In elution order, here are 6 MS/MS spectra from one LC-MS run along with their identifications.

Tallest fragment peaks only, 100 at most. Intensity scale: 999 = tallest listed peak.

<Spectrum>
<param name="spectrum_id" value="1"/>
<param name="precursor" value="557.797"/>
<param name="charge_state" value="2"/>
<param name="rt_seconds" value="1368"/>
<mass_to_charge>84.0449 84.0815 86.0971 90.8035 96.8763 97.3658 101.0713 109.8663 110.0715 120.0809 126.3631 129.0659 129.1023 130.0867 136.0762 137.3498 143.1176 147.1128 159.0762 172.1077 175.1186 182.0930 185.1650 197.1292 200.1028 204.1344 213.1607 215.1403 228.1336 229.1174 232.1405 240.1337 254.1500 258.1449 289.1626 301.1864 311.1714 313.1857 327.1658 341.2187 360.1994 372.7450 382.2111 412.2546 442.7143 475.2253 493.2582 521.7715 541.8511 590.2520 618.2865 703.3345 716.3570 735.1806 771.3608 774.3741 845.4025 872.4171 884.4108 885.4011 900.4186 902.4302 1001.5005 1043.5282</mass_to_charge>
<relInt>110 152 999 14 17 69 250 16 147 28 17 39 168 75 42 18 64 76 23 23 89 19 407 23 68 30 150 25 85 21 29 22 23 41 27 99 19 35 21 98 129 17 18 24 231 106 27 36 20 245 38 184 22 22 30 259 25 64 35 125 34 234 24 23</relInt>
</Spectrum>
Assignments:
  86.0971 L/I immonium
  185.1650 a2+
  774.3741 y8+
  101.0713 Q immonium
  590.2520 y6+
  902.4302 y9+
  442.7143 y9-H2O++
  703.3345 y7+
  213.1607 b2+
  360.1994 y4+
  885.4011 y9-NH3+
  84.0449 Q-NH3 immonium
  475.2253 y5+
  341.2187 b3+
  175.1186 y1+
  228.1336 int(VQ)
  200.1028 int(QA)
  129.0659 int(AG)
  313.1857 int(QAI)
  232.1405 y2+
  289.1626 y3+
  1001.5005 y10+
  412.2546 b4+
  172.1077 int(QA-CO)
  229.1174 int(IN(+0.98))
Assignment: IVQAIN(+0.98)DAGGR (prob. 99%)
From protein: Acetylglutamate kinase (argB, A1B0E7)
Residues: 114-124
Organism: Paracoccus denitrificans

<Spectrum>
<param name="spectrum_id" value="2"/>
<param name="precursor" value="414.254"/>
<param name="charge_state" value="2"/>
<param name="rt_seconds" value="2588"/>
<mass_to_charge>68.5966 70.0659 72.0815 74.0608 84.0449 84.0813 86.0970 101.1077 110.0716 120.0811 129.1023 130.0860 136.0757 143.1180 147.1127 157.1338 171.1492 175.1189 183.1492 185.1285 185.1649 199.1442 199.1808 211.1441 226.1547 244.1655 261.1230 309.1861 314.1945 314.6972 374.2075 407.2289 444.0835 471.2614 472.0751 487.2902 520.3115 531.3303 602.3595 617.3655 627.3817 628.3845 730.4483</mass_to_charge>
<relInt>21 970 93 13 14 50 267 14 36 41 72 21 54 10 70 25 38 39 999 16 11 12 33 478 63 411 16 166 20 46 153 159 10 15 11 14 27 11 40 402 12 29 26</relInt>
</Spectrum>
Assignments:
  183.1492 a2+
  70.0659 P immonium
  211.1441 b2+
  244.1655 y2+
  617.3655 y5+
  86.0970 L/I immonium
  309.1861 y5++
  407.2289 y3+
  374.2075 int(PLY)
  129.1023 y1-H2O+
  147.1127 y1+
  226.1547 y2-H2O+
  136.0757 Y immonium
  84.0813 K-NH3 immonium
  520.3115 y4+
  730.4483 y6+
  130.0860 y1-NH3+
  261.1230 int(YP)
  471.2614 int(PLYP)
  487.2902 int(LPLY)
  101.1077 K immonium
Assignment: PLPLYPK (prob. 99%)
From protein: Signal recognition particle receptor FtsY (ftsY, A1B3C1)
Residues: 134-140
Organism: Paracoccus denitrificans

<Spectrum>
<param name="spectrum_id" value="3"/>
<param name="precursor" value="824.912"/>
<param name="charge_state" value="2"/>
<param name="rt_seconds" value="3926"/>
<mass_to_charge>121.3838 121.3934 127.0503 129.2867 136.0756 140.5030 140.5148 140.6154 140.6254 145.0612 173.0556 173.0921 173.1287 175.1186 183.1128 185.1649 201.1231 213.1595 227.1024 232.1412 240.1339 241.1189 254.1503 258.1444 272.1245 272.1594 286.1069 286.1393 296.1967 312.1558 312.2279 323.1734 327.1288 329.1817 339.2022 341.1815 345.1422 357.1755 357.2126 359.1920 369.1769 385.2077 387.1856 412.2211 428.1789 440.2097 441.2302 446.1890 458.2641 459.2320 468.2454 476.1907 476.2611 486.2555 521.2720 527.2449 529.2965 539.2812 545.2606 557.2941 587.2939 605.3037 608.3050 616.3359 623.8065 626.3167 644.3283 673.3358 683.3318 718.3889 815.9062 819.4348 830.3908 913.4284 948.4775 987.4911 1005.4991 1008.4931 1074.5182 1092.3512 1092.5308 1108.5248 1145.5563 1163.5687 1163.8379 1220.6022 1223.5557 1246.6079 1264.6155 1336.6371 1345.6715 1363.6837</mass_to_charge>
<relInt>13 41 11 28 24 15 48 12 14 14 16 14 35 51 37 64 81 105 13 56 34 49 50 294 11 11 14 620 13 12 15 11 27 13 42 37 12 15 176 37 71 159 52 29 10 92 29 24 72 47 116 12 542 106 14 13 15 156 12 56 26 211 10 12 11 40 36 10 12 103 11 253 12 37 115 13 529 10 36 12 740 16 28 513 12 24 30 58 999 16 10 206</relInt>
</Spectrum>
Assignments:
  1264.6155 y12+
  1092.5308 y10+
  286.1393 b3+
  476.2611 y4+
  1005.4991 y9+
  1163.5687 y11+
  258.1444 a3+
  819.4348 y7+
  605.3037 y5+
  1363.6837 y13+
  357.2126 a4+
  385.2077 b4+
  539.2812 b6-H2O+
  468.2454 b5-H2O+
  948.4775 y8+
  486.2555 b5+
  213.1595 int(IV)
  718.3889 y6+
  201.1231 int(VT)
  458.2641 a5+
  185.1649 int(IV-CO)
  1246.6079 y12-H2O+
  232.1412 y2+
  557.2941 b6+
  175.1186 y1+
  254.1503 int(VTA-H2O)
  459.2320 y4-NH3+
  626.3167 b7-H2O+
  359.1920 int(VTAS)
  913.4284 b10-H2O+
  183.1128 int(VT-H2O)
  644.3283 b7+
  1074.5182 y10-H2O+
  173.1287 int(VT-CO)
  1145.5563 y11-H2O+
  587.2939 y5-H2O+
  173.0556 b2+
  529.2965 a6+
  145.0612 a2+
  173.0921 int(TA)
  227.1024 int(EP)
  987.4911 y9-H2O+
  830.3908 b9+
  345.1422 int(ASGE)
  683.3318 b8-H2O+
  623.8065 y12-H2O++
  272.1594 int(VTA)
  815.9062 p-H2O++
  1345.6715 y13-H2O+
  673.3358 y13-H2O++
Assignment: N(+0.98)GIVTASGETIEPFGR (prob. 99%)
From protein: Ppx/GppA phosphatase (Pden_1303, A1B1L4)
Residues: 2-17
Organism: Paracoccus denitrificans

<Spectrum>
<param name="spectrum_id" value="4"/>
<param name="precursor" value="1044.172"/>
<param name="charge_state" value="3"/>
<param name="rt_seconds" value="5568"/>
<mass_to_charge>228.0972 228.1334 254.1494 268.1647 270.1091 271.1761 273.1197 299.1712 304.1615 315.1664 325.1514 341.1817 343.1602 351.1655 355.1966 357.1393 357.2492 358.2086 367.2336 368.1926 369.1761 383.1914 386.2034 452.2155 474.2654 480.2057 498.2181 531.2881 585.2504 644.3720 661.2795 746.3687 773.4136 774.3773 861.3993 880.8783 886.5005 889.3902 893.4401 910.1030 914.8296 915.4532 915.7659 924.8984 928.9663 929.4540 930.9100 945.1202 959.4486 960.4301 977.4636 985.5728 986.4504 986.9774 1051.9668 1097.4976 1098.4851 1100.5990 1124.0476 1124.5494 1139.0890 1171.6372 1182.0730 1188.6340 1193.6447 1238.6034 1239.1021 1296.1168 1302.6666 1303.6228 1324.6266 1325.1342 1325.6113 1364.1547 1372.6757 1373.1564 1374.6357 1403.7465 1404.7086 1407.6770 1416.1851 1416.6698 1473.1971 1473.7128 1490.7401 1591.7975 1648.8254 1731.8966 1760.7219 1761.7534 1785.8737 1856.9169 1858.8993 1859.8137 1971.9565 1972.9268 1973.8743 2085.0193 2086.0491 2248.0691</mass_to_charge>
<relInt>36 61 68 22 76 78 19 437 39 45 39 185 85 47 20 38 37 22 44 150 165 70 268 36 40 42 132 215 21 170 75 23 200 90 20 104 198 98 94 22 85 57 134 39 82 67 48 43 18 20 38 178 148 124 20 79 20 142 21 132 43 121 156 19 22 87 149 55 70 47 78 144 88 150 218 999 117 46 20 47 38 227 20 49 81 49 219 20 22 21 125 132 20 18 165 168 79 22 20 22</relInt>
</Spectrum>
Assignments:
  1373.1564 y26++
  299.1712 b3+
  386.2034 b4+
  1416.6698 y27++
  1648.8254 y16+
  531.2881 y5+
  773.4136 y7+
  886.5005 y8+
  985.5728 y9+
  644.3720 y6+
  369.1761 b4-NH3+
  1971.9565 y19+
  1182.0730 y22++
  1364.1547 y26-H2O++
  368.1926 b4-H2O+
  1239.1021 y23++ isotope
  1325.1342 y25++ isotope
  1100.5990 y10+
  1124.5494 y21++
  498.2181 int(PGDLD)
  1856.9169 y18+
  1785.8737 y17+
  1171.6372 y11+
  893.4401 y17++
  1238.6034 y23++
  928.9663 y18++
  1490.7401 y14+
  1324.6266 y25++
  271.1761 a3+
  270.1091 int(PGD)
  661.2795 int(PGDLDY)
  1302.6666 y12+
  383.1914 int(PGDL)
  228.1334 int(NL)
  1296.1168 y24++
  1591.7975 y15+
  1473.7128 y14-NH3+
  1407.6770 y27-H2O++
  315.1664 int(NLS)
  474.2654 y4+
  304.1615 y2+
  977.4636 y19-H2O++
  357.1393 int(SPGD)
  2085.0193 y20+
  358.2086 a4+
  2248.0691 y21+
  1473.1971 y28++
  355.1966 int(LSPG)
Assignment: ANLSPGDLDYIN(+0.98)AHGTSTMADVIELGAVER (prob. 95%)
From protein: 3-oxoacyl-[acyl-carrier-protein] synthase 2 (Pden_2904, A1B644)
Residues: 298-327
Organism: Paracoccus denitrificans

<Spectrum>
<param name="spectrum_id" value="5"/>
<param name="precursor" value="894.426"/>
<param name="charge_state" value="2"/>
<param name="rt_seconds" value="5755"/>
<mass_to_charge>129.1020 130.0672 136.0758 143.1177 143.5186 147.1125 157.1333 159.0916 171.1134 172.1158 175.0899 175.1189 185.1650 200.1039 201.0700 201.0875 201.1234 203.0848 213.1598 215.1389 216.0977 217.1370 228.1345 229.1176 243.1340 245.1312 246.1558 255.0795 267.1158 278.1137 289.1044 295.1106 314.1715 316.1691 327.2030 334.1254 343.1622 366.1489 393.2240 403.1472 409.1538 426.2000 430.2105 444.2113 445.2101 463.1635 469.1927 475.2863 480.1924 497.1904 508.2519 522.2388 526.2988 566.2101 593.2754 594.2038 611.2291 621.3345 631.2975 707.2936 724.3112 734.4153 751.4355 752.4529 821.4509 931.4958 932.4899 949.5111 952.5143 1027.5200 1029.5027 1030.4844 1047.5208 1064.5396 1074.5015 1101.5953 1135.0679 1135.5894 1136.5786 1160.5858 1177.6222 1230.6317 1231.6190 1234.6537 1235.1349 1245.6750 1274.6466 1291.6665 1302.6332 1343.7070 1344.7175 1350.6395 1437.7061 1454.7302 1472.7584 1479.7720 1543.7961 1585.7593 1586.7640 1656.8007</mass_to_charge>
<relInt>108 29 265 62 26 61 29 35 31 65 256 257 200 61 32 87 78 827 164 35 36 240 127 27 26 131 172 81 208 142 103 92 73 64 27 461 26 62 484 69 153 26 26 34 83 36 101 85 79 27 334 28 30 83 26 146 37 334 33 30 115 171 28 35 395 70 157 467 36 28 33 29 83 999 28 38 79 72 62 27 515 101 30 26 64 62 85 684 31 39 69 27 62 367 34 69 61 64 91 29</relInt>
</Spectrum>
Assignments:
  1064.5396 y9+
  203.0848 b2+
  1291.6665 y11+
  1177.6222 y10+
  393.2240 y3+
  949.5111 y8+
  334.1254 b3+
  821.4509 y7+
  1454.7302 y12+
  508.2519 y4+
  621.3345 y5+
  136.0758 Y immonium
  175.1189 y1+
  175.0899 a2+
  267.1158 int(MY-CO)
  246.1558 y2+
  734.4153 y6+
  932.4899 y8-NH3+
  409.1538 int(MYN)
  594.2038 b5-NH3+
  278.1137 int(YN)
  228.1345 int(NL)
  724.3112 b6+
  469.1927 a4+
  295.1106 int(MY)
  1586.7640 y13+ isotope
  1274.6466 y11-NH3+
  1047.5208 y9-NH3+
  480.1924 int(AMYN)
  201.1234 int(SI)
  931.4958 y8-H2O+
  1585.7593 y13+
  1437.7061 y12-NH3+
  366.1489 int(AMY)
  611.2291 b5+
  216.0977 int(QS)
  444.2113 int(LDQS)
  707.2936 b6-NH3+
  1656.8007 y14+
  522.2388 int(MYNL)
  497.1904 b4+
  229.1176 int(LD)
  1160.5858 y10-NH3+
  343.1622 int(NLD)
Assignment: MAMYNLDQSIIDFAR (prob. 99%)
From protein: Isocitrate dehydrogenase [NADP] (Pden_2961, A1B6A1)
Residues: 178-192
Organism: Paracoccus denitrificans

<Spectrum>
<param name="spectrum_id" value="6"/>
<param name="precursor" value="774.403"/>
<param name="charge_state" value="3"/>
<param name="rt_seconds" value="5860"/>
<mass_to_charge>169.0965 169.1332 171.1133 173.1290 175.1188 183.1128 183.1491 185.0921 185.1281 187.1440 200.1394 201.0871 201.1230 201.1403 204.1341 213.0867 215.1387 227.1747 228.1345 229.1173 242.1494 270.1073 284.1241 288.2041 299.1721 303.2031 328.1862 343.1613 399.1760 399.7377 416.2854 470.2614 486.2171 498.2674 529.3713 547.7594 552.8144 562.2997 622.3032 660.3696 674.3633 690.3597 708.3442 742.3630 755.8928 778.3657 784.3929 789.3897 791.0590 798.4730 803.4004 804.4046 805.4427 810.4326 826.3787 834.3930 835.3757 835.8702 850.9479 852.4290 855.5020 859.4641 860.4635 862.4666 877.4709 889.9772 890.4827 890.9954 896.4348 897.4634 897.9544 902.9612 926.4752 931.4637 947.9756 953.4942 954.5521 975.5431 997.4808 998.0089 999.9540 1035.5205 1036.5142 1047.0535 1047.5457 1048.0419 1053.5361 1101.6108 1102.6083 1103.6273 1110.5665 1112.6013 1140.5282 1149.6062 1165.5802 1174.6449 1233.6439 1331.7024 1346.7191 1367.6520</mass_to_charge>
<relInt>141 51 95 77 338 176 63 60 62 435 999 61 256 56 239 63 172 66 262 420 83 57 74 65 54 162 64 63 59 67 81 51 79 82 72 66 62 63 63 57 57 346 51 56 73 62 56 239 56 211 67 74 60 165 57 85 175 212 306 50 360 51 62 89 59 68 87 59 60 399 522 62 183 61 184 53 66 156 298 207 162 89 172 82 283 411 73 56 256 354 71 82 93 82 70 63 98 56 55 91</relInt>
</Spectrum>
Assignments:
  200.1394 a2+
  1048.0419 y21++ isotope
  855.5020 y9+
  1047.5457 y21++
  228.1345 b2+
  204.1341 y2+
  798.4730 y8+
  303.2031 y3+
  1233.6439 y13+
  1367.6520 b13+
  890.4827 y18++ isotope
  242.1494 int(AGI)
  416.2854 y4+
  529.3713 y5+
  889.9772 y18++
  399.7377 y8++
  954.5521 y10+
  343.1613 b3+
  270.1073 int(PGD)
  201.1403 a2+ isotope
  1346.7191 y14+
Assignment: NLDEAGIVYIGAEVGPGDILVGK, carrying a sodium ion in place of a proton (+21.982 Da) at an undetermined site (prob. 90%)
From protein: DNA-directed RNA polymerase subunit beta (rpoB, A1B015)
Residues: 887-909
Organism: Paracoccus denitrificans

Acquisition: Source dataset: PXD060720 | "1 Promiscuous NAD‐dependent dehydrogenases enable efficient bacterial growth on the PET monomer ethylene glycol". The sample material stems from Paracoccus denitrificans SD1. Conditions of this sample: material: cells. The protease used was trypsin. Mass spectrometer: Orbitrap Exploris 480. Fragmentation method: HCD.